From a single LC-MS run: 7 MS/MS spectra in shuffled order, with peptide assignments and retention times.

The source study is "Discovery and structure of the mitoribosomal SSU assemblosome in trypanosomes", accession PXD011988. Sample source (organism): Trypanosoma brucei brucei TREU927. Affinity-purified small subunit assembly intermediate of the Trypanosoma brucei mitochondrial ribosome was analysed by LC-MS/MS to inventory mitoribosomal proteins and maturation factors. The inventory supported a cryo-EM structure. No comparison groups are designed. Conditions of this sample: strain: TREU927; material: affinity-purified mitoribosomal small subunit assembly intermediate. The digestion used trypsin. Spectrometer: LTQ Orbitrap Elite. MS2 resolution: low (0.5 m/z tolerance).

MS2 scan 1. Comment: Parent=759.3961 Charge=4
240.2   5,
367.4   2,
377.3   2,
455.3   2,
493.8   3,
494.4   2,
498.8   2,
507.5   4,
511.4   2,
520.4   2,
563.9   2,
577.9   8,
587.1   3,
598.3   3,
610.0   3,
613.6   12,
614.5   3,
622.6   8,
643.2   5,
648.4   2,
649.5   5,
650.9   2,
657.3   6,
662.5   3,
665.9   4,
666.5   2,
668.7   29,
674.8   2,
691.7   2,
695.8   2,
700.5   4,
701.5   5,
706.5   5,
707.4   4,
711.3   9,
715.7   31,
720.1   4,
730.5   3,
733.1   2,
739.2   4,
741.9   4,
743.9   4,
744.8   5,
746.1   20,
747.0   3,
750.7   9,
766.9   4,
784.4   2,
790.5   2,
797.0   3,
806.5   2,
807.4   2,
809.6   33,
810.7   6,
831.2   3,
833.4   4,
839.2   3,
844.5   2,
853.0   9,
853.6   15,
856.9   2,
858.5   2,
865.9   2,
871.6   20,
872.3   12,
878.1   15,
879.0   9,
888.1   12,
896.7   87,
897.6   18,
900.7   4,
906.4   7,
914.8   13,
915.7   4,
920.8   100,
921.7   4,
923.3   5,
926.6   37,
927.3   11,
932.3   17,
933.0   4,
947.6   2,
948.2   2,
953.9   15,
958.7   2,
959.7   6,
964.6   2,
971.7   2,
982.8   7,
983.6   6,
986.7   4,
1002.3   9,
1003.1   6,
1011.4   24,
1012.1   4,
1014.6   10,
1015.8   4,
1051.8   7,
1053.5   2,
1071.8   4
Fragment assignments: 809.6 -> y15++; 853.0 -> y16++ +S; 896.7 -> y17++ +S; 932.3 -> y18++ +A; 1011.4 -> y20++ +GT; 926.6 -> y27+++; 648.4 -> b6; 1014.6 -> b10
Candidates, best first:
* ASVFDKPGLVGTASSSPNAHGSQFFILTAK (almost certain, 99%)
RT: 49.6 min

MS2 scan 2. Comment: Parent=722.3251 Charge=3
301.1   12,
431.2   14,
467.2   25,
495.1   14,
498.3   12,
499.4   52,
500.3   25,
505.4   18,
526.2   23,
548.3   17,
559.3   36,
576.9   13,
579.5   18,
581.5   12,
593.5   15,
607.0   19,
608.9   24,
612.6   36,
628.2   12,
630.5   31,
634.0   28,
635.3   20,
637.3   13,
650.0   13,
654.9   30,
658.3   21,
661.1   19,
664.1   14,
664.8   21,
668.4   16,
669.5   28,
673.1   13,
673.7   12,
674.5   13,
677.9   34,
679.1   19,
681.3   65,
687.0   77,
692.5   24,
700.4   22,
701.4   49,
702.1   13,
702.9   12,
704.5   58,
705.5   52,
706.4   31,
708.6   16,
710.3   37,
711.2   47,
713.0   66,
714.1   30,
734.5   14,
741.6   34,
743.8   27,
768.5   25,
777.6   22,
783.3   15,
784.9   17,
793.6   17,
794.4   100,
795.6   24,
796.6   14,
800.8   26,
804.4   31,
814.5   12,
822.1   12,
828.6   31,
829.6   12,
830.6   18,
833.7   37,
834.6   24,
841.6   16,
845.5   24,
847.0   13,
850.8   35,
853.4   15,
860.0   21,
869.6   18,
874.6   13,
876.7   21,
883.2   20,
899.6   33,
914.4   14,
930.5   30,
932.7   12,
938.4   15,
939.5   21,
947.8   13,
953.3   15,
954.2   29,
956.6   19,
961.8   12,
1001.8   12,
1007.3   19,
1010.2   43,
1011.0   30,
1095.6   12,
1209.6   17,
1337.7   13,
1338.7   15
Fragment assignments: 499.4 -> y5; 612.6 -> y6 +L; 741.6 -> y7 +E; 828.6 -> y8 +S; 899.6 -> y9 +A; 956.6 -> y10 +G; 702.1 -> y14++; 932.7 -> y18++; 431.2 -> b4; 559.3 -> b5 +Q; 1209.6 -> b11; 634.0 -> b12++ +G; 1337.7 -> b13 +A; 669.5 -> b13++; 713.0 -> b14++ +S; 777.6 -> b15++ +E; 833.7 -> b16++ +L; 1010.2 -> b20++; 829.6 -> y8 M+1
Candidates, best first:
* DADEQFGDEMAGASELPAALK (almost certain, 99%)
RT: 59.2 min

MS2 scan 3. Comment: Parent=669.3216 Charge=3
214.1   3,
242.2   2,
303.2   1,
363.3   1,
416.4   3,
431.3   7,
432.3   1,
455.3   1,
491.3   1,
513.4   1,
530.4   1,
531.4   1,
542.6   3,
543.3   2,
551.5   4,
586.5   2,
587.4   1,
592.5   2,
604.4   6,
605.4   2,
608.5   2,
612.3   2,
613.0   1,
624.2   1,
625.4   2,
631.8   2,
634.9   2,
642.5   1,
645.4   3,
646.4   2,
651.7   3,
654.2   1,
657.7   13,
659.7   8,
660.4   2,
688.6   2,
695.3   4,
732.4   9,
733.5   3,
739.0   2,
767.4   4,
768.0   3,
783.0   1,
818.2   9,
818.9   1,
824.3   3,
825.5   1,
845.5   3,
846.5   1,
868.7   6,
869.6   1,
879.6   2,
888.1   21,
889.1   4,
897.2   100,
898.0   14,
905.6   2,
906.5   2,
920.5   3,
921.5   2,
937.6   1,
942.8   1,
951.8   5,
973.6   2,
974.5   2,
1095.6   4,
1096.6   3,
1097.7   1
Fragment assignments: 416.4 -> y10+++; 688.6 -> y11++ +E; 767.4 -> y13++ +GT; 818.2 -> y14++ +T; 868.7 -> y15++ +T; 897.2 -> y16++ +G; 645.4 -> b12-H2O++; 732.4 -> a8; 888.1 -> b16++ or y16-H2O++
Candidates, best first:
* NVGTTGTEFDREQEPIGR (almost certain, 99%)
RT: 20.9 min

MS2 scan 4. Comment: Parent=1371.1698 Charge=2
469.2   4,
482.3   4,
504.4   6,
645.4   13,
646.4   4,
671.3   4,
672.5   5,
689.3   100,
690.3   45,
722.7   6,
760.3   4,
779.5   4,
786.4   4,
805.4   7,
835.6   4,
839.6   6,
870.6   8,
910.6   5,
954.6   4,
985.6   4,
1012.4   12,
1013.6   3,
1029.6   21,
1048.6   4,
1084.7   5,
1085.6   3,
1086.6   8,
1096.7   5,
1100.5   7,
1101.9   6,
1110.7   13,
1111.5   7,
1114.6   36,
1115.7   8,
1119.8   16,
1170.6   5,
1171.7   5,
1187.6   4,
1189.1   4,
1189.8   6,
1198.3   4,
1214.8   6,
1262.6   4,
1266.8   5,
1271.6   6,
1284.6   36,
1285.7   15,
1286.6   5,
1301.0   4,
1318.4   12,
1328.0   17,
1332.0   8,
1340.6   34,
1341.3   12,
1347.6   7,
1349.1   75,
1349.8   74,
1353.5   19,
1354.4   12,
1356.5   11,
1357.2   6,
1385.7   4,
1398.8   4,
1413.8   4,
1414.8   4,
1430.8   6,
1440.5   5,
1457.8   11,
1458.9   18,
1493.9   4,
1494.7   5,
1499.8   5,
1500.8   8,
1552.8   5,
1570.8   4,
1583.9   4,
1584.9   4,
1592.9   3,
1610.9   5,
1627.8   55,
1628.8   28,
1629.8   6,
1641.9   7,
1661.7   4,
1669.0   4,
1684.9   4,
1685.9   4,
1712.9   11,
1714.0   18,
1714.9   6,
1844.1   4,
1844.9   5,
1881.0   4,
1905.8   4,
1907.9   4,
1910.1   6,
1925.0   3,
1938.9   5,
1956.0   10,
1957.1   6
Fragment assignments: 689.3 -> y6; 1029.6 -> y10; 1100.5 -> y11 +A; 1187.6 -> y12 +S; 1284.6 -> y13 +P; 1385.7 -> y14 +T; 1499.8 -> y16 +GG; 1570.8 -> y17 +A; 1627.8 -> y18 +G; 1328.0 -> y27++; 985.6 -> b9; 1114.6 -> b10 +E; 1457.8 -> b15; 1641.9 -> b17 +PS; 1712.9 -> b18 +A; 1881.0 -> b20 +PA; 671.3 -> y6-H2O; 786.4 -> y7-H2O; 1012.4 -> y10-NH3; 1552.8 -> y17-H2O; 1925.0 -> y21-H2O; 1096.7 -> b10-H2O; 870.6 -> a8; 1086.6 -> a10; 1684.9 -> a18; 1110.7 -> y24-H2O++ or b24-H2O++; 1119.8 -> y24++ or b24++; 690.3 -> y6 M+1; 1013.6 -> y10-NH3 M+1; 1115.7 -> b10 M+1; 1285.7 -> y13 M+1; 1628.8 -> y18 M+1
Candidates, best first:
* SIFRPPTVSEGAGGTPSAPAGDANTPMR (almost certain, 99%)
RT: 35.0 min

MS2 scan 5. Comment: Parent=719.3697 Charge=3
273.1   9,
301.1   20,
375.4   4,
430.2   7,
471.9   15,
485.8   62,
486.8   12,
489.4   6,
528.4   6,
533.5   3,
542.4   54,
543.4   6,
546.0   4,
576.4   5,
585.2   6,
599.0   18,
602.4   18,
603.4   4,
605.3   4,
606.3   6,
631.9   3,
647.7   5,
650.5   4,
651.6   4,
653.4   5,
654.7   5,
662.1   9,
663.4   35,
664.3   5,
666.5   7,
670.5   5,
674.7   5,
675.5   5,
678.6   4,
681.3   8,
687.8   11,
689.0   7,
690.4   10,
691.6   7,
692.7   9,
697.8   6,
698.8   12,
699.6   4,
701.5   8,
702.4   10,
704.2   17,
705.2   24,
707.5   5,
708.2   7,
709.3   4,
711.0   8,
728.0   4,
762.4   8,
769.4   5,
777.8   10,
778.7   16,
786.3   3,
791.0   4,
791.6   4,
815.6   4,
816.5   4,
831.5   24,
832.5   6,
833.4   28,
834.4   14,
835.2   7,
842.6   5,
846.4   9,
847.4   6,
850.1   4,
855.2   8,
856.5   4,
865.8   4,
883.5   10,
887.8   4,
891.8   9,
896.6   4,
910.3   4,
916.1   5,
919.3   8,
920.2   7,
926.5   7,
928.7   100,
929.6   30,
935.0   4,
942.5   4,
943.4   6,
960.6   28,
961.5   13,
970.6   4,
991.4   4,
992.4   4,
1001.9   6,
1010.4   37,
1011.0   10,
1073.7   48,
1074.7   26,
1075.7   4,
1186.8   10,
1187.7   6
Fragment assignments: 375.4 -> y3 +SLR; 489.4 -> y4 +N; 602.4 -> y5 +L; 831.5 -> y7 +ND; 960.6 -> y8 +E; 1073.7 -> y9 +L; 1186.8 -> y10 +I; 791.0 -> y14++; 855.2 -> y15++ +Q; 928.7 -> y16++ +F; 1010.4 -> y17++ +Y; 301.1 -> b2 +HY; 576.4 -> b4 +FQ; 762.4 -> b6 +SV; 833.4 -> b7 +A; 970.6 -> b8 +H; 485.8 -> b8++; 542.4 -> b9++ +I; 599.0 -> b10++ +L; 777.8 -> b13++ +END; 891.8 -> b15++ +LN; 935.0 -> b16++ +S; 663.4 -> b5 or b11++; 603.4 -> y5 M+1; 832.5 -> y7 M+1; 834.4 -> b7 M+1; 961.5 -> y8 M+1; 1074.7 -> y9 M+1; 1187.7 -> y10 M+1
Candidates, best first:
* HYFQSVAHILENDLNSLR (almost certain, 99%)
RT: 63.7 min

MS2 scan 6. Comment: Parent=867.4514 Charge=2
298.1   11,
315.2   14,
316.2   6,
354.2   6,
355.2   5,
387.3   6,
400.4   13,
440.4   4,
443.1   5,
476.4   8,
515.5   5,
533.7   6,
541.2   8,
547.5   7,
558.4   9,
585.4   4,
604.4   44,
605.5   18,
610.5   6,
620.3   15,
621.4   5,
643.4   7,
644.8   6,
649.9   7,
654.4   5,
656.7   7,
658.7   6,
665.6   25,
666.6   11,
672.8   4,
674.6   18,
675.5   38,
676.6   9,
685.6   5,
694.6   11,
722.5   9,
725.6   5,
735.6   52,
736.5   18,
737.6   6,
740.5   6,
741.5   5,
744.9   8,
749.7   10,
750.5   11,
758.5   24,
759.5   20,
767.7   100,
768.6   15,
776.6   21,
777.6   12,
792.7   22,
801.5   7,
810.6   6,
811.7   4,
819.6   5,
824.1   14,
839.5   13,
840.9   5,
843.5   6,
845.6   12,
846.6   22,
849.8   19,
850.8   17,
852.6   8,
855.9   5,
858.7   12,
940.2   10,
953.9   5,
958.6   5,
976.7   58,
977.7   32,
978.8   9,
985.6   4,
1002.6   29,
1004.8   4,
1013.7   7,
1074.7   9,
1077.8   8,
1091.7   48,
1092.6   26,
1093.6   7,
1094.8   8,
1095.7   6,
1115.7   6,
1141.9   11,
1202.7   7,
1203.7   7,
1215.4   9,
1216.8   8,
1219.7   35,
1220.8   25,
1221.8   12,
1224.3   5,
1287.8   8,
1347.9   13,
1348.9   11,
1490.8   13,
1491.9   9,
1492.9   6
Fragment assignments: 400.4 -> y3 +RPK; 547.5 -> y4 +F; 604.4 -> y5 +G; 675.5 -> y6 +A; 776.6 -> y7 +T; 976.7 -> y9 +IS; 1091.7 -> y10 +D; 1219.7 -> y11 +Q; 610.5 -> y11++; 1347.9 -> y12 +Q; 674.6 -> y12++; 767.7 -> y13++ +W; 824.1 -> y14++ +L; 387.3 -> b3 +SLW; 515.5 -> b4 +Q; 643.4 -> b5 +Q; 1490.8 -> b13; 1074.7 -> y10-NH3; 1202.7 -> y11-NH3; 740.5 -> b6-H2O; 843.5 -> a7; 758.5 -> b6 or y7-H2O; 858.7 -> parent-H2O++; 605.5 -> y5 M+1; 676.6 -> y6 M+1; 777.6 -> y7 M+1; 977.7 -> y9 M+1; 1092.6 -> y10 M+1; 1203.7 -> y11-NH3 M+1; 1220.8 -> y11 M+1; 1348.9 -> y12 M+1; 1491.9 -> b13 M+1
Candidates, best first:
* SLWQQDISTAGFRPK (almost certain, 99%)
RT: 39.5 min

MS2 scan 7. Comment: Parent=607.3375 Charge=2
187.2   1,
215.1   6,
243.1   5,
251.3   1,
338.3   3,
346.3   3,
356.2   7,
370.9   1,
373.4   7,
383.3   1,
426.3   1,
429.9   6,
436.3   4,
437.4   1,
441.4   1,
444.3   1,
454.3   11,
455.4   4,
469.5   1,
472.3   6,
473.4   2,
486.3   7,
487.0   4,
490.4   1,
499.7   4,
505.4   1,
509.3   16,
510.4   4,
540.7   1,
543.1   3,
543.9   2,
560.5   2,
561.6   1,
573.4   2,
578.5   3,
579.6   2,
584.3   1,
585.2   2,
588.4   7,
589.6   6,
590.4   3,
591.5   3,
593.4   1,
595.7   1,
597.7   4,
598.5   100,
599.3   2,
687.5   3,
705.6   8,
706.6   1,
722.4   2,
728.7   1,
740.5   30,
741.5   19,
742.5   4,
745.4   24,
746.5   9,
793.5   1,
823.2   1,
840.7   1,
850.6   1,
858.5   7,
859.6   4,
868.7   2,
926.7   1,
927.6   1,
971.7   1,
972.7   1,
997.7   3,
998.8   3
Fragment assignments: 346.3 -> y3 +GNR; 509.3 -> y4 +Y; 745.4 -> y6 +HV; 373.4 -> y6++; 858.5 -> y7 +L; 429.9 -> y7++; 486.3 -> y8++ +L; 543.1 -> y9++ +L; 243.1 -> b2 +EL; 356.2 -> b3 +L; 705.6 -> b6 +LHV; 338.3 -> b3-H2O; 588.4 -> b5-H2O; 687.5 -> b6-H2O; 454.3 -> b8-H2O++; 215.1 -> a2; 578.5 -> a5; 598.5 -> parent-H2O++; 510.4 -> y4 M+1; 706.6 -> b6 M+1; 746.5 -> y6 M+1; 859.6 -> y7 M+1
Candidates, best first:
* ELLLHVYGNR (almost certain, 99%)
RT: 25.5 min